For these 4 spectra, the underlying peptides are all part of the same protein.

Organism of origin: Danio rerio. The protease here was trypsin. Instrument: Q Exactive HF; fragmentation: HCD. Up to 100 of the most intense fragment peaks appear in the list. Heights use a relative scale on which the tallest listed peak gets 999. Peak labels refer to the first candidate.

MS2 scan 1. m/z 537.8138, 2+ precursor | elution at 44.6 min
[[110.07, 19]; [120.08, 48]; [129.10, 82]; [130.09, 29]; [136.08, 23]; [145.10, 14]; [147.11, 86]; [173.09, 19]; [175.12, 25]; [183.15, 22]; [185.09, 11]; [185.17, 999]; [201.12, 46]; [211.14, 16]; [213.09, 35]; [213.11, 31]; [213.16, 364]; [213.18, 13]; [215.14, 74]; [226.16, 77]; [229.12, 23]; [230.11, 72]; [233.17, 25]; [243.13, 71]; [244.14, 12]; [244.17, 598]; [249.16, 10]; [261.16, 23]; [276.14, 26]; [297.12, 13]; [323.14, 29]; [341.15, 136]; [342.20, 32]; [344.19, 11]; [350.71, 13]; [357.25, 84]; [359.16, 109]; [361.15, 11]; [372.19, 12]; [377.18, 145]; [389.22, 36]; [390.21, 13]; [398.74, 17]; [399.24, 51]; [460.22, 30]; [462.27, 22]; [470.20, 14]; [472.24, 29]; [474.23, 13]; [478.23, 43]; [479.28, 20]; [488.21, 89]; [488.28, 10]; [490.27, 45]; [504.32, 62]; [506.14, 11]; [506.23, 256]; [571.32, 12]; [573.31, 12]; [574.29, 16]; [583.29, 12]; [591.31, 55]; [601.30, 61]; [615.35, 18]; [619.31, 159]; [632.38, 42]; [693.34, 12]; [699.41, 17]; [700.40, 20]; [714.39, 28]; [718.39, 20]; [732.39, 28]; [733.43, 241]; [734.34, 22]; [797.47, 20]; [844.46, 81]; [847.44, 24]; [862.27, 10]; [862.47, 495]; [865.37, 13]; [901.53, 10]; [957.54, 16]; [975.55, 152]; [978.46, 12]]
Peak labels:
m/z 120.08: imm F
m/z 129.10: y1-H2O
m/z 130.09: y1-NH3
m/z 147.11: y1
m/z 183.15: internal LP-CO
m/z 185.17: a2
m/z 211.14: internal LP
m/z 213.16: b2
m/z 215.14: internal LE-CO
m/z 226.16: y2-H2O
m/z 230.11: internal TQ
m/z 233.17: internal FL-CO
m/z 243.13: internal LE
m/z 244.17: y2
m/z 261.16: internal FL
m/z 276.14: internal QF
m/z 341.15: internal ETQ-H2O
m/z 342.20: b3
m/z 357.25: y3
m/z 359.16: internal ETQ
m/z 377.18: internal TQF
m/z 389.22: internal QFL
m/z 472.24: internal LETQ
m/z 479.28: y8-H2O²⁺
m/z 488.28: y8²⁺
m/z 490.27: internal TQFL
m/z 504.32: y4
m/z 506.23: internal ETQF
m/z 571.32: b5
m/z 615.35: y5-NH3
m/z 632.38: y5
m/z 733.43: y6
m/z 844.46: y7-H2O
m/z 862.47: y7
m/z 957.54: y8-H2O
m/z 975.55: y8
Call: VLETQFLPK
Confidence in the match: near certain

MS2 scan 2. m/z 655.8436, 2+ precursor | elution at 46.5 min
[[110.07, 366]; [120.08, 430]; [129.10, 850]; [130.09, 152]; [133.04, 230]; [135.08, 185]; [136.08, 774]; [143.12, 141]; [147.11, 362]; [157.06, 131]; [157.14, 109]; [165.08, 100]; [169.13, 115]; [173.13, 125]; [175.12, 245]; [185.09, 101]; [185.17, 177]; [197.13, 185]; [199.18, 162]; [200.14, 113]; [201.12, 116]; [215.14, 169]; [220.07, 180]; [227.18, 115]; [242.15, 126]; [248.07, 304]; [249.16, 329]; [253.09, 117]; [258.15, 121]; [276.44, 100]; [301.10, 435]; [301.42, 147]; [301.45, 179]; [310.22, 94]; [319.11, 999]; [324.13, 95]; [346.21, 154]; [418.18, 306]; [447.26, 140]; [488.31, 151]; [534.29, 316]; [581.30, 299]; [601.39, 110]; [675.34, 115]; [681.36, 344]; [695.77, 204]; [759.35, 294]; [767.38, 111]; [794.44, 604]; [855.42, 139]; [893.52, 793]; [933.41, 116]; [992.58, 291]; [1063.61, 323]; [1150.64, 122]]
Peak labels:
m/z 120.08: imm F
m/z 129.10: y1-H2O
m/z 130.09: y1-NH3
m/z 133.04: a1
m/z 147.11: y1
m/z 220.07: a2
m/z 248.07: b2
m/z 258.15: y2-NH3
m/z 301.10: b3-H2O
m/z 319.11: b3
m/z 346.21: y3
m/z 418.18: b4
m/z 447.26: y4
m/z 534.29: y5
m/z 681.36: y6
m/z 794.44: y7
m/z 893.52: y8
m/z 992.58: y9
m/z 1063.61: y10
m/z 1150.64: y11
Call: C(+57.02)SAVVLFSTAQK
Confidence in the match: near certain

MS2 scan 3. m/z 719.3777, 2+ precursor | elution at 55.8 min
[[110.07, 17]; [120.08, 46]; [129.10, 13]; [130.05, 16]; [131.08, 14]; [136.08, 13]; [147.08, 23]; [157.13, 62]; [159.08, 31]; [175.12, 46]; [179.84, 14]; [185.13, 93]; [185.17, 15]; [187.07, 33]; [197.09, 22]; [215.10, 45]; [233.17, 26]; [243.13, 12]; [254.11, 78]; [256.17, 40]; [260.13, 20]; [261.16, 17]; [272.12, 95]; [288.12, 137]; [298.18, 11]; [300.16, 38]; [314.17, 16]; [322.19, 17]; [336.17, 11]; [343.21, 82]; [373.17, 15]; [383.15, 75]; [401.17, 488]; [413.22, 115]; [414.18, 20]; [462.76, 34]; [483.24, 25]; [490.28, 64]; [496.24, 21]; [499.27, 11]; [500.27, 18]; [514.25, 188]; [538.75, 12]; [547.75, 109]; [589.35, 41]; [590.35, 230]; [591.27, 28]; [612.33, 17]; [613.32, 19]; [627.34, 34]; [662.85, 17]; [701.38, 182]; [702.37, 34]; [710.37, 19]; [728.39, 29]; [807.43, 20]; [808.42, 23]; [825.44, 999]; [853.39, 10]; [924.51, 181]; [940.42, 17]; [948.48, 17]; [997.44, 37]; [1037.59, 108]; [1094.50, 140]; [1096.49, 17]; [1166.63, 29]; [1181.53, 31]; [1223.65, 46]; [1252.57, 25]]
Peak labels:
m/z 110.07: imm H
m/z 120.08: imm F
m/z 131.08: internal TG-CO
m/z 159.08: internal TG
m/z 175.12: y1
m/z 187.07: internal GE
m/z 197.09: b2-H2O
m/z 215.10: b2
m/z 243.13: internal EL
m/z 254.11: b3-H2O
m/z 272.12: b3
m/z 288.12: internal TGE
m/z 298.18: internal VPT
m/z 300.16: internal GEL
m/z 343.21: y3
m/z 373.17: a4
m/z 383.15: b4-H2O
m/z 401.17: b4
m/z 413.22: y7²⁺
m/z 462.76: y8²⁺
m/z 483.24: internal PTHF
m/z 490.28: y4
m/z 496.24: b5-H2O
m/z 514.25: b5
m/z 612.33: y11²⁺
m/z 613.32: b6
m/z 627.34: y5
m/z 662.85: y12²⁺
m/z 710.37: b7
m/z 728.39: y6
m/z 807.43: y7-H2O
m/z 808.42: y7-NH3
m/z 825.44: y7
m/z 924.51: y8
m/z 948.48: b9
m/z 1037.59: y9
m/z 1166.63: y10
m/z 1223.65: y11
Call: (+42.01)-ATGELVPTHFPAR
Confidence in the match: near certain

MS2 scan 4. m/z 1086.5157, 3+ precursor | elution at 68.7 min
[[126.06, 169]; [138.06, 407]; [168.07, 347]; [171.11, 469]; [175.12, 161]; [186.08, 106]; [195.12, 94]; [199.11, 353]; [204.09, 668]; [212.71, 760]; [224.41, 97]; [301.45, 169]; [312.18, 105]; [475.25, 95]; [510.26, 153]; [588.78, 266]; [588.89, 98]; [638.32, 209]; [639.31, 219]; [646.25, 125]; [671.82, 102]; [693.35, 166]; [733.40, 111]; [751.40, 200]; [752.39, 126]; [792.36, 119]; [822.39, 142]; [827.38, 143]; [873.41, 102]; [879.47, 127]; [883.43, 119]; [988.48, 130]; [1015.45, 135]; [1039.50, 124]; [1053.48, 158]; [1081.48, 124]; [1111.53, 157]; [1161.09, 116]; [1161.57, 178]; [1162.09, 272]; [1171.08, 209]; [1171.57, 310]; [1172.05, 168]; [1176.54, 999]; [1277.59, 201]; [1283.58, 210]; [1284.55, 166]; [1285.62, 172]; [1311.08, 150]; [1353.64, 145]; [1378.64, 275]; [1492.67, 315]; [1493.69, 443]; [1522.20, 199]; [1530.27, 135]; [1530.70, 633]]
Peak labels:
m/z 171.11: a2
m/z 175.12: y1
m/z 199.11: b2
m/z 312.18: y2
m/z 475.25: y3
m/z 510.26: b5
m/z 588.78: y9²⁺
m/z 638.32: b6
m/z 639.31: y10²⁺
m/z 693.35: y5
m/z 733.40: b7-H2O
m/z 751.40: b7
m/z 822.39: y6
m/z 879.47: b8
m/z 1039.50: b9
m/z 1176.54: y9
m/z 1277.59: y10
m/z 1283.58: b11
m/z 1378.64: y11
m/z 1492.67: y12
m/z 1493.69: y12 isotope
Call: TPPDVQLQC(+57.02)EDLQQINTTPQEEAFYHR
Confidence in the match: near certain

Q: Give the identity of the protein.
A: Latexin isoform X1 (lxn, A0A8M3ASB5).

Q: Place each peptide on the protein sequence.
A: ATGELVPTHFPAR (60-72), CSAVVLFSTAQK (131-142), TPPDVQLQCEDLQQINTTPQEEAFYHR (143-169), VLETQFLPK (269-277).

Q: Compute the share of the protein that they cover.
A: covered=61; length=291 residues; coverage=21%